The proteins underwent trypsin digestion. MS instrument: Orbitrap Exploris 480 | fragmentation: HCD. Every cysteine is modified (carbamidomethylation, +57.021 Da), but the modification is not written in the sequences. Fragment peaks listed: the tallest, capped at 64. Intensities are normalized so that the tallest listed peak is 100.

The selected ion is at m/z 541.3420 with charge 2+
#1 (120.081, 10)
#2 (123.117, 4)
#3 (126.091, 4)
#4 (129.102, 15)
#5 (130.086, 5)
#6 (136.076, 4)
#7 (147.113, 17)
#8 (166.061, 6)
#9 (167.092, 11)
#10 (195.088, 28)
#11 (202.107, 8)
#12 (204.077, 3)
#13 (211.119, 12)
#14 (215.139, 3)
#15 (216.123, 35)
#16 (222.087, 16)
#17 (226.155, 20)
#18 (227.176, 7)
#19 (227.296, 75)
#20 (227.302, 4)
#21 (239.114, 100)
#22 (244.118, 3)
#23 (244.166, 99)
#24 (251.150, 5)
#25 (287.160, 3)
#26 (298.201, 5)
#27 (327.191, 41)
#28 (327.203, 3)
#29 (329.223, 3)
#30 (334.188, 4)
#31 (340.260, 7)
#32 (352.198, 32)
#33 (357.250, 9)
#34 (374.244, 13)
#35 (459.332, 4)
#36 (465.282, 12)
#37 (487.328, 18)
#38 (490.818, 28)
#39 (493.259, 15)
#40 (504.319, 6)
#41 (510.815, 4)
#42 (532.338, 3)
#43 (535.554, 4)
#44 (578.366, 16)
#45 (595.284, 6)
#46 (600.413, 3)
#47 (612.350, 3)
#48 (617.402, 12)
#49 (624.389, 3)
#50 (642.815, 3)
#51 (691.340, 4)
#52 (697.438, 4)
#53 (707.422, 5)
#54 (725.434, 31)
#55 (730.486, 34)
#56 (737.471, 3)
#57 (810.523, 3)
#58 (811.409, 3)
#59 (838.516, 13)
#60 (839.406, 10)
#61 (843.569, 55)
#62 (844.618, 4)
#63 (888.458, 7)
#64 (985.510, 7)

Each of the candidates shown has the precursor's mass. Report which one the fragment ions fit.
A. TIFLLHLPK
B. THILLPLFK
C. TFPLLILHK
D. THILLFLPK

Select D (THILLFLPK). Counting the matched b and y ions gives 7 for A, 10 for B, 2 for C and 14 for D.

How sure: 99%
Assignments: 120.081 -> immonium F | 129.102 -> y(1)-H2O | 130.086 -> y(1)-NH3 | 147.113 -> y(1) | 211.119 -> a(2) | 226.155 -> y(2)-H2O | 227.176 -> internal IL | 239.114 -> b(2) | 244.166 -> y(2) | 251.150 -> internal HI | 334.188 -> b(3)-H2O | 340.260 -> internal ILL | 352.198 -> b(3) | 357.250 -> y(3) | 374.244 -> internal LLF | 465.282 -> b(4) | 487.328 -> internal ILLF | 490.818 -> y(8) 2+ | 504.319 -> y(4) | 532.338 -> prec-H2O 2+ | 578.366 -> b(5) | 617.402 -> y(5) | 697.438 -> a(6) | 707.422 -> b(6)-H2O | 725.434 -> b(6) | 730.486 -> y(6) | 810.523 -> a(7) | 838.516 -> b(7) | 843.569 -> y(7)